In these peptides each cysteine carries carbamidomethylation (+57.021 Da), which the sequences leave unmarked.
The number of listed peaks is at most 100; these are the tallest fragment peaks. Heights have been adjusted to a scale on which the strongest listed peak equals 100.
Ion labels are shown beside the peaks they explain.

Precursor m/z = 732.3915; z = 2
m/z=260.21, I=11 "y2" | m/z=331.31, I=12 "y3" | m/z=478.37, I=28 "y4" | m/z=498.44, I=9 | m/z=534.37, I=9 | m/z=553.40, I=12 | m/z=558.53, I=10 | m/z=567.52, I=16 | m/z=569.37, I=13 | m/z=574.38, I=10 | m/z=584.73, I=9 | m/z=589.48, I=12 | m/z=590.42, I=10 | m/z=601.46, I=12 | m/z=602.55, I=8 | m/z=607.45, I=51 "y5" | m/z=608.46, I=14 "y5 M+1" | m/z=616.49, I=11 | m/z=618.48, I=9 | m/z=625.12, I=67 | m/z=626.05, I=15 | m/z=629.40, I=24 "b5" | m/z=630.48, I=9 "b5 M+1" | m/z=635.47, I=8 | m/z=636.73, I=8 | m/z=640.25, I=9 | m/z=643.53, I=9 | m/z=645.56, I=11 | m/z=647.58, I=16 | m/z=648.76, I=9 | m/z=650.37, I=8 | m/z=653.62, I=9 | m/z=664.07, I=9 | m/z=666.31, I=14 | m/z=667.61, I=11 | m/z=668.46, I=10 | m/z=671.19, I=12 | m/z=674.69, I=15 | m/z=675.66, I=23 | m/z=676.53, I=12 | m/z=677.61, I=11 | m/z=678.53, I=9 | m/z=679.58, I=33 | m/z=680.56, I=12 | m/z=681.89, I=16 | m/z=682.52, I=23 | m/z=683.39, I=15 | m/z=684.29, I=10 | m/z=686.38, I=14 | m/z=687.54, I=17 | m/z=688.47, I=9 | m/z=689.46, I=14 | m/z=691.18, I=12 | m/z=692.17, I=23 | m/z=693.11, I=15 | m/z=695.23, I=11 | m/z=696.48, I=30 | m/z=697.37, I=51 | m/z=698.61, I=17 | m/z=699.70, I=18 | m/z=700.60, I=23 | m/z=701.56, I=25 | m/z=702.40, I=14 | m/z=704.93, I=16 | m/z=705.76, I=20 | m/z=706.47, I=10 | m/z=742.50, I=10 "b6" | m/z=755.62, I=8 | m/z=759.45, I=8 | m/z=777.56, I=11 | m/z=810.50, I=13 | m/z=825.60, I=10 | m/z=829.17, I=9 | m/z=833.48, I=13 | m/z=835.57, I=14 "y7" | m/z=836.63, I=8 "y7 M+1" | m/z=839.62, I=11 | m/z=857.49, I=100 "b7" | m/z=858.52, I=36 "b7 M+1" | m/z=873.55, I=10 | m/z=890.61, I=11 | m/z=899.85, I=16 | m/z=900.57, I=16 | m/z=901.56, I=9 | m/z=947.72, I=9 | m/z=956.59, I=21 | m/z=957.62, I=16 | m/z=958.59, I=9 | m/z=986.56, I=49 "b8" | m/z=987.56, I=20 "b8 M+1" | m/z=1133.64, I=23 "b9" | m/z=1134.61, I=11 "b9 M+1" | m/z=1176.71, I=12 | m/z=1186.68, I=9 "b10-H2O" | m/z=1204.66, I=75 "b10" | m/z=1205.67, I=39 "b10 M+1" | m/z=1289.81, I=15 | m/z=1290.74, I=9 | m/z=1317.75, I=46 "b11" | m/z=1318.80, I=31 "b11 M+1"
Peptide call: LTREELDEFALK
ID confidence: 99%
Modified residues: none; Molecular formula: C65H106N16O22; Theoretical neutral mass: 1462.7668 Da; Explained intensity: 35%; Bonds covered: 7 of 11; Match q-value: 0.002; Observed mass: 1462.768 Da; Termini: one end was not made by the enzyme; Order not shown by the fragments: L1-E5

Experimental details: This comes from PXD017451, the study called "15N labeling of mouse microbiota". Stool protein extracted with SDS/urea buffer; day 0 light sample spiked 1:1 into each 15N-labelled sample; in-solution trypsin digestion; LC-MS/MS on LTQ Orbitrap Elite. Conditions of this sample: organism: Mus musculus gut microbiota; material: stool; treatment: 15N-labelled diet; mixture: labelled sample plus unlabelled day 0 reference. Cleaved with trypsin. For these measurements the instrument was LTQ Orbitrap Elite and fragmentation was done by CID. Low-resolution MS/MS; allow 0.5 m/z on fragment masses.